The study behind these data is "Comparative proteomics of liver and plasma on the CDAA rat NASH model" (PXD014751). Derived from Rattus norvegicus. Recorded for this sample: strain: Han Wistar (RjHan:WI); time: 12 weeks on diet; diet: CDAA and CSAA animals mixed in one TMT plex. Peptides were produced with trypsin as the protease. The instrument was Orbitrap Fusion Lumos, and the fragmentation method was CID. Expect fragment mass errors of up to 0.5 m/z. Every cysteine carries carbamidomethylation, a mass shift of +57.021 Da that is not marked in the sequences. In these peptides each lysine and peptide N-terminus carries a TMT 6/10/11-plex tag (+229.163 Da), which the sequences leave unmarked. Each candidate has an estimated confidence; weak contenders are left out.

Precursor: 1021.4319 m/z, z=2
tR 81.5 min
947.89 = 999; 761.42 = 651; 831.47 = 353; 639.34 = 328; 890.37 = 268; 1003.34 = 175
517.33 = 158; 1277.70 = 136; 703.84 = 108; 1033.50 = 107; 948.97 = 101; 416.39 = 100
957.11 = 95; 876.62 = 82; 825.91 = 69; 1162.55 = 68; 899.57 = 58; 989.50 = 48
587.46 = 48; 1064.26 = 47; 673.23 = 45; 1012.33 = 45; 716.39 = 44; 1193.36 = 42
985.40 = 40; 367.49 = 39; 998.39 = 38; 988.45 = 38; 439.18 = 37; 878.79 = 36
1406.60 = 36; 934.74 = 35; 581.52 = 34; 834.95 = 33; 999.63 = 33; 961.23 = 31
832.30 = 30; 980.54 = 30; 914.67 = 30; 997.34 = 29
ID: KEDSDEDEDEEDE (prob. 99%)
PTMs: only the fixed ones | Chemical formula: C75[13C]8H126N16[15N]2O41 | Theoretical neutral mass: 2040.8537 Da | Precursor mass error: -2.2 ppm | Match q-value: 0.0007 | From protein: Nucleolin (Ncl, P13383) | Protein positions: 142-154 | Organism: Rattus norvegicus | Observed mass: 2040.849 Da | Specificity: one end was not made by the enzyme | Residues the ladder does not order: S4-D5, E11-D12
Ions assigned: b12++ = 947.89, b9++ = 761.42, b3 = 831.47, b7++ = 639.34, b11++ or a4 = 890.37, b7 = 1277.70, b8++ = 703.84, b5 = 1033.50, b10++ = 825.91, b6 = 1162.55, b1 = 587.46, precursor-H2O++ = 1012.33, b2 = 716.39, y10-H2O = 1193.36, b8 = 1406.60, b3 isotope = 832.30